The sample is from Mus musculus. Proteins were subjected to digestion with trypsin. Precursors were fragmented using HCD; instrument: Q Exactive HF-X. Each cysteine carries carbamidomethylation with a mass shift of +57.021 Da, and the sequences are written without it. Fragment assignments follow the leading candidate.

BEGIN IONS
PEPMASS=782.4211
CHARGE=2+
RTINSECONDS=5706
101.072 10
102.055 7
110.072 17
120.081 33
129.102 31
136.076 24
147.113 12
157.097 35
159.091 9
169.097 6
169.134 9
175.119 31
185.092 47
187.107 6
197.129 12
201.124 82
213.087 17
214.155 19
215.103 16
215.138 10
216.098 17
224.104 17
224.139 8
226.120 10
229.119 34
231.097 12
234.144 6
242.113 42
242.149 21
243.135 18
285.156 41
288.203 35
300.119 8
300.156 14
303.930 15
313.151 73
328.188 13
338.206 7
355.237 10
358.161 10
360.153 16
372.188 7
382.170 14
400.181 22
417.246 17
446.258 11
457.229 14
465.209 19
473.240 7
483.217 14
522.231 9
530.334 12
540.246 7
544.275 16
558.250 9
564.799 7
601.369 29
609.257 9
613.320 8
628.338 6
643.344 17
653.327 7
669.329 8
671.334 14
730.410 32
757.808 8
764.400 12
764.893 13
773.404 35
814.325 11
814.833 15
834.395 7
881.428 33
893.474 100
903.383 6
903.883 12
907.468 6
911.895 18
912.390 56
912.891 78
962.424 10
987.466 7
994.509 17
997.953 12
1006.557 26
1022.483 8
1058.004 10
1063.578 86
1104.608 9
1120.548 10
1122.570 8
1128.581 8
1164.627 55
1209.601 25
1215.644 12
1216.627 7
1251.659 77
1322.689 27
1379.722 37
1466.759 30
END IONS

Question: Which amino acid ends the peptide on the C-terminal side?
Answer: R, arginine.

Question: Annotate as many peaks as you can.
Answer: 101.072 a1 | 136.076 imm(Y) | 175.119 y1 | 214.155 a2 | 224.139 b2-H2O | 242.149 b2 | 288.203 y2 | 338.206 b3-NH3 | 355.237 b3 | 653.327 y12-NH3++ | 881.428 y8 | 994.509 y9 | 1122.570 y10 | 1209.601 y11 | 1322.689 y12

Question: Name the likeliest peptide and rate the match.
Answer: QLISQIGNAMGYIR
Match confidence: 99%

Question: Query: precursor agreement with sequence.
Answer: The computed m/z is 782.4192; the error is therefore +2.4 ppm.

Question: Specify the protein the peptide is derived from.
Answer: WASH complex subunit 4 (Washc4, Q3UMB9), residues 914 to 927.

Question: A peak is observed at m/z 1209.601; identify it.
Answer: That's y11 at m/z 1209.601, in other words the last 11 residues (SQIGNAMGYIR), charge 1+.